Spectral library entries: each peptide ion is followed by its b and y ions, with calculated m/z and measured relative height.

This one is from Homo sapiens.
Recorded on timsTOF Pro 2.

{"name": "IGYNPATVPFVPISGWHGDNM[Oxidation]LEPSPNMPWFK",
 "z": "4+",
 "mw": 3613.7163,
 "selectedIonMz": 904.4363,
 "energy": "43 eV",
 "peak_mz": [448.219, 460.228, 503.744, 552.271, 577.313, 616.309, 708.354, 717.357, 816.425, 822.397, 861.387, 889.897, 913.478, 919.449, 1006.482, 1060.546, 1079.977, 1103.534, 1123.493, 1135.539, 1159.615, 1180.035, 1192.081, 1228.562, 1232.577, 1256.602, 1256.667, 1278.096, 1400.156],
 "intensity": [494, 1000, 471, 382, 147, 700, 682, 371, 694, 559, 400, 129, 171, 612, 323, 241, 559, 618, 594, 53, 294, 588, 412, 624, 276, 571, 118, 341, 441],
 "annotation": ["b4", "y7^2", "y8^2", "y9^2", "y4", "b6", "y5", "b7", "b8", "y6", "y14^2", "y15^2", "b9", "y7", "y8", "b10", "y18^2", "y9", "y19^2", "b21^2", "b11", "y20^2", "b22^2", "y21^2", "y10", "b23^2", "b12", "y22^2", "y24^2"]}

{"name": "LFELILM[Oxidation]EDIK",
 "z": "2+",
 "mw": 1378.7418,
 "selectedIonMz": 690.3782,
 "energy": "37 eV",
 "peak_mz": [375.224, 503.286, 616.370, 651.302, 764.386, 877.470, 990.554, 1266.665],
 "intensity": [954, 685, 223, 861, 1000, 161, 800, 285],
 "annotation": ["y3", "b4", "b5", "y5", "y6", "y7", "y8", "y10"]}

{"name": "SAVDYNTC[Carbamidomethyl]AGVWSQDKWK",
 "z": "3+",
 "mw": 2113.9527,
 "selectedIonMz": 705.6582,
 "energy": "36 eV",
 "peak_mz": [258.145, 333.192, 373.172, 461.287, 489.246, 536.235, 538.780, 567.291, 576.314, 602.809, 650.278, 682.824, 704.373, 733.348, 751.326, 790.370, 791.405, 871.901, 929.415, 977.484, 978.949, 1014.468, 1076.552, 1133.574, 1138.483, 1204.611, 1364.642, 1411.595, 1579.732],
 "intensity": [236, 394, 297, 289, 455, 321, 325, 362, 285, 256, 240, 293, 358, 447, 256, 671, 492, 423, 1000, 285, 459, 394, 228, 325, 179, 398, 183, 195, 85],
 "annotation": ["b3", "y2", "b4", "y3", "y7^2", "b5", "y8^2", "y9^2", "y4", "y10^2", "b6", "y11^2", "y5", "y12^2", "b7", "y13^2", "y6", "y14^2", "y15^2", "y7", "y16^2", "y17^2", "y8", "y9", "b11", "y10", "y11", "b13", "y13"]}

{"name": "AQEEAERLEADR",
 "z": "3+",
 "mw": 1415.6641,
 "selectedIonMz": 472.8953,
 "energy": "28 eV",
 "peak_mz": [290.146, 361.183, 380.209, 444.730, 464.230, 480.249, 490.226, 544.770, 603.310, 609.291, 673.321, 1088.533],
 "intensity": [162, 380, 297, 263, 168, 293, 242, 578, 355, 1000, 260, 103],
 "annotation": ["y2", "y3", "y6^2", "y7^2", "b8^2", "y8^2", "y4", "y9^2", "y5", "y10^2", "y11^2", "y9"]}

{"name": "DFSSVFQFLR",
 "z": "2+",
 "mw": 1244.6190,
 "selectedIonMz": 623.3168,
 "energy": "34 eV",
 "peak_mz": [263.103, 288.203, 350.135, 435.271, 437.167, 536.235, 563.330, 683.304, 710.398, 809.467, 811.362, 896.499, 958.430, 983.531, 1071.515, 1130.599],
 "intensity": [149, 62, 104, 89, 50, 63, 311, 30, 1000, 330, 26, 422, 39, 603, 5, 26],
 "annotation": ["b2", "y2", "b3", "y3", "b4", "b5", "y4", "b6", "y5", "y6", "b7", "y7", "b8", "y8", "b9", "y9"]}

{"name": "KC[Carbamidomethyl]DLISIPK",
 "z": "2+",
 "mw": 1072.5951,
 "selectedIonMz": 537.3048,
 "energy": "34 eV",
 "peak_mz": [244.166, 289.133, 357.250, 404.160, 444.282, 517.244, 557.366, 630.328, 670.450, 717.360, 785.477, 830.444, 945.507],
 "intensity": [765, 503, 342, 665, 738, 799, 443, 973, 1000, 450, 436, 383, 638],
 "annotation": ["y2", "b2", "y3", "b3", "y4", "b4", "y5", "b5", "y6", "b6", "y7", "b7", "y8"]}

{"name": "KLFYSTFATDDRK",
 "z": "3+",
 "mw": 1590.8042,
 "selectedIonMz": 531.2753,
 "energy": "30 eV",
 "peak_mz": [303.214, 317.661, 353.180, 389.255, 418.241, 426.714, 477.238, 520.754, 533.268, 552.318, 602.286, 634.315, 639.350, 645.306, 675.820, 705.353, 723.357, 732.362, 740.398, 852.421, 887.466, 953.469, 958.503, 1040.501, 1203.564],
 "intensity": [114, 211, 161, 120, 339, 283, 152, 126, 310, 72, 96, 938, 113, 110, 110, 1000, 176, 75, 318, 333, 119, 212, 117, 316, 48],
 "annotation": ["y2", "y5^2", "y6^2", "b3", "y3", "y7^2", "y8^2", "y9^2", "y4", "b4", "y10^2", "y5", "b5", "b11^2", "y11^2", "y6", "b12^2", "y12^2", "b6", "y7", "b7", "y8", "b8", "y9", "y10"]}

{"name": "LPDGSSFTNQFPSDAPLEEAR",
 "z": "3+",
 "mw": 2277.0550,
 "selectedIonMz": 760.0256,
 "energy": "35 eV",
 "peak_mz": [357.693, 504.241, 542.767, 557.257, 616.301, 617.325, 704.325, 714.378, 785.415, 805.373, 900.442, 919.416, 987.474, 1034.466, 1047.474, 1084.527, 1194.543, 1231.595],
 "intensity": [823, 360, 768, 494, 829, 323, 195, 671, 457, 305, 323, 311, 628, 792, 457, 1000, 530, 415],
 "annotation": ["y6^2", "y4", "y10^2", "b6", "y11^2", "y5", "b7", "y6", "y7", "b8", "y8", "b9", "y9", "y19^2", "b10", "y10", "b11", "y11"]}

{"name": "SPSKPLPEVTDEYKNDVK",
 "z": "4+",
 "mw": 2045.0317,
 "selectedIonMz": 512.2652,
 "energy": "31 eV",
 "peak_mz": [246.181, 354.208, 475.251, 556.267, 603.346, 610.356, 670.322, 718.849, 766.409, 836.451, 1010.479, 1443.700],
 "intensity": [604, 749, 492, 1000, 369, 289, 642, 123, 364, 332, 53, 150],
 "annotation": ["y2", "b7^2", "y4", "y9^2", "y5", "b6", "y11^2", "y12^2", "y6", "b8", "y8", "b13"]}